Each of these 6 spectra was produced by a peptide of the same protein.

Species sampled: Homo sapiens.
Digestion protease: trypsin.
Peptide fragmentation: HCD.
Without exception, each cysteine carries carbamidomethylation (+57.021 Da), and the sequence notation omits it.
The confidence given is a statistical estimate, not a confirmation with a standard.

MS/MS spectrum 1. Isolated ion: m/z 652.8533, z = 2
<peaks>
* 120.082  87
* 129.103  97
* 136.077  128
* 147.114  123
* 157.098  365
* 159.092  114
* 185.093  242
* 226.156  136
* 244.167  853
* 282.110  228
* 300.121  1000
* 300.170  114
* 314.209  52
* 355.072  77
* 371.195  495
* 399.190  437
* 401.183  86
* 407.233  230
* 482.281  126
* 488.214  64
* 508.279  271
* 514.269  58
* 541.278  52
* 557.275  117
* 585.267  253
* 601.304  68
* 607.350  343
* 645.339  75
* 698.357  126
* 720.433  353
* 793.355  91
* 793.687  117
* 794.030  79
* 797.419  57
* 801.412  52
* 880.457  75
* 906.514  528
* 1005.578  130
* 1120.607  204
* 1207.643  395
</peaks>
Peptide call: PSDVWIVTYPK
Chance of being right: 99%
Identified fragments:
ion	m/z
b3	300.121
y2	244.167
y7	906.514
a4	371.195
b4	399.190
y10	1207.643
a2	157.098
y6	720.433
y5	607.350
y4	508.279
b5	585.267
b2	185.093
y3	407.233
b3-18	282.110
y9	1120.607
y2-18	226.156
y8	1005.578
immonium Y	136.077
b6	698.357
y1	147.114
a5	557.275
internal-WI	300.170
immonium W	159.092
y1-18	129.103
internal-DVW	401.183
b8-18	880.457
internal-SDVW	488.214
internal-DVWI	514.269
b7	797.419
internal-IVT	314.209

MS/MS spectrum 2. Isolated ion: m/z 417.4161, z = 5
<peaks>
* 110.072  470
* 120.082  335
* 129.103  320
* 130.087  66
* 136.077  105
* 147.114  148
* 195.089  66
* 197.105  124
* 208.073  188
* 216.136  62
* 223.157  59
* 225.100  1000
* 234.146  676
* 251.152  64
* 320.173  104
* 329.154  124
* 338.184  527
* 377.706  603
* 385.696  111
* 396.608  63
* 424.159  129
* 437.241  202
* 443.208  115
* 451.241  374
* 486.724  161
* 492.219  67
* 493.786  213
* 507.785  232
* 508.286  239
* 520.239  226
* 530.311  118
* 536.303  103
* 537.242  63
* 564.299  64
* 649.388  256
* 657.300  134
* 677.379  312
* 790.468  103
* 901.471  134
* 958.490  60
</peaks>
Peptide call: SHLPYRFLPSDLHNGDSK
Chance of being right: 99%
Identified fragments:
ion	m/z
b2	225.100
y2	234.146
b6(2+)	377.706
b3	338.184
immonium H	110.072
b7(2+)	451.241
immonium F	120.082
y1-18	129.103
internal-PYRFL	677.379
b8(2+) iso1	508.286
b8(2+)	507.785
y5	520.239
y9(2+)	486.724
y1	147.114
y6	657.300
b7	901.471
internal-HNGD	424.159
y6(2+)	329.154
a2	197.105
internal-LPYR	530.311
y8(2+)	443.208
y7(2+)	385.696
immonium Y	136.077
b3-18	320.173
y4-17(2+)	195.089
y1-17	130.087
internal-PYRF	564.299
internal-HL	251.152
y2-18	216.136
internal-HL-28	223.157

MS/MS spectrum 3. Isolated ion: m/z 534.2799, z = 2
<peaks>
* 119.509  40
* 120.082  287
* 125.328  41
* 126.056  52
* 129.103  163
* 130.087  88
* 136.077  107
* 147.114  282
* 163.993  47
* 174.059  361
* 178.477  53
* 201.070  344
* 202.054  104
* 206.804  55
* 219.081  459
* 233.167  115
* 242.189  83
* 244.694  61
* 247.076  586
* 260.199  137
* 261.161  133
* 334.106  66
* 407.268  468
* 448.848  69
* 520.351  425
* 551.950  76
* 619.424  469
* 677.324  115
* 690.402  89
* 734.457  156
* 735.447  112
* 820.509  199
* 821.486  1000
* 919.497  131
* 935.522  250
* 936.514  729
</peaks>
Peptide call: MDSN[Deamidated]VLFLK
Chance of being right: 99%
Identified fragments:
ion	m/z
y7	821.486
y8	936.514
b2	247.076
y5	619.424
y3	407.268
a2	219.081
y4	520.351
immonium F	120.082
y1	147.114
y1-18	129.103
y6	734.457
y2	260.199
internal-LF	261.161
y8-17	919.497
internal-LF-28	233.167
y1-17	130.087
y2-18	242.189
b3	334.106

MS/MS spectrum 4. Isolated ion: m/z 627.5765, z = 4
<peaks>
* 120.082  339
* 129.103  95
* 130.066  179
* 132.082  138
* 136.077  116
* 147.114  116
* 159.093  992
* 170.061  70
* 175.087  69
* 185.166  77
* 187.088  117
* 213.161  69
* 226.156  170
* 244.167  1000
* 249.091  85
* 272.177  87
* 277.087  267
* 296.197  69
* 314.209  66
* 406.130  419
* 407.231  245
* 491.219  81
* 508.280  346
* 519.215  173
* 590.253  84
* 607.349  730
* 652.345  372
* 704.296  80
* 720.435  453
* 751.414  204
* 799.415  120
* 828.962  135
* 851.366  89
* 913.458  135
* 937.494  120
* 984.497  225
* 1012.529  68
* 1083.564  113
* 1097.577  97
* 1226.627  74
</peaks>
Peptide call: M[Oxidation]EEIANFPVRPSDVWIVTYPK
Chance of being right: 99%
Identified fragments:
ion	m/z
y2	244.167
immonium W	159.093
y5	607.349
y6	720.435
b3	406.130
internal-PVRPSD	652.345
y4	508.280
immonium F	120.082
b2	277.087
y3	407.231
b4	519.215
y2-18	226.156
y14(2+)	828.962
immonium Y	136.077
y1	147.114
y1-18	129.103
b7	851.366
a2	249.091
b5	590.253
a4	491.219
b6	704.296
internal-IV-28	185.166
internal-IVT-18	296.197
internal-IV	213.161
internal-IVT	314.209

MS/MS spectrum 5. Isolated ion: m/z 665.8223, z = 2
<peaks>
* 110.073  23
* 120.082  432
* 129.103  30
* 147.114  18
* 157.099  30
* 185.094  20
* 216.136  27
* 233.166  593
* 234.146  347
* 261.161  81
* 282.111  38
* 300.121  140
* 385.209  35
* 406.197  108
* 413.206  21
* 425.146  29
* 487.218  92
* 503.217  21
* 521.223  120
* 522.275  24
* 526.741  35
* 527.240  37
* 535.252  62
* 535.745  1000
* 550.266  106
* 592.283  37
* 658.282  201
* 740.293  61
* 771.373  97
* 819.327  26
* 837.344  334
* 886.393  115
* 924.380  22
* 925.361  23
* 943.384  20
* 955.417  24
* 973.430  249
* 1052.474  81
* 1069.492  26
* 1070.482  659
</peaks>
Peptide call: FLPSDLHN[Deamidated]GDSK
Chance of being right: 99%
Identified fragments:
ion	m/z
y10(2+)	535.745
y10	1070.482
a2	233.166
immonium F	120.082
y2	234.146
y9	973.430
y6	658.282
internal-PSD	300.121
y5	521.223
y8	886.393
y4	406.197
internal-PSDLH	550.266
y7	771.373
y9(2+)	487.218
b2	261.161
y10-18	1052.474
internal-PSD-18	282.111
y11(2+)	592.283
y10-18(2+) iso1	527.240
y10-18(2+)	526.741
y1-18	129.103
internal-PS-28	157.099
internal-HN[Deamidated]GD	425.146
y2-18	216.136
y9-18	955.417
immonium H	110.073
internal-LPSD	413.206
y5-18	503.217
internal-PS	185.094
y1	147.114

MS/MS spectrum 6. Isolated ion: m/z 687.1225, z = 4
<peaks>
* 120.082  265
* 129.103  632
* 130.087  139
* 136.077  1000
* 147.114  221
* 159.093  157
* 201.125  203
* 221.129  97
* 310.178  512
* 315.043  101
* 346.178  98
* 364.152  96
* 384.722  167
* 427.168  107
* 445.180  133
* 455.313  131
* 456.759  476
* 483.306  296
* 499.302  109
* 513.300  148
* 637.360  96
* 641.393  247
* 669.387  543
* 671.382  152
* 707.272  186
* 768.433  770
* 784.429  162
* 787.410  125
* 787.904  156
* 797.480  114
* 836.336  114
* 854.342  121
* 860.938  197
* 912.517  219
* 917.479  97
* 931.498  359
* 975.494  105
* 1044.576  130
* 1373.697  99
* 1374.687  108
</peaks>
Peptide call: GRVGLWKDIFTVSMNEKFDLVYK
Chance of being right: 99%
Identified fragments:
ion	m/z
immonium Y	136.077
y1-18	129.103
b6	669.387
y2	310.178
b8(2+)	456.759
b5	483.306
immonium F	120.082
a6	641.393
y1	147.114
b8	912.517
internal-TV	201.125
y14(2+)	860.938
y6	784.429
immonium W	159.093
b9(2+)	513.300
y1-17	130.087
a5	455.313
y13(2+)	787.410
b7	797.480
y11	1373.697
b16(2+)	917.479
y5	637.360

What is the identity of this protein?
Sulfotransferase 4A1 (SULT4A1, Q9BR01).

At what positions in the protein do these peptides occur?
MEEIANFPVRPSDVWIVTYPK (35-55), PSDVWIVTYPK (45-55), SHLPYRFLPSDLHNGDSK (110-127), FLPSDLHNGDSK (116-127), MDSNVLFLK (187-195), GRVGLWKDIFTVSMNEKFDLVYK (248-270).

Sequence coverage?
Of 284 residues, they cover 71 (25%).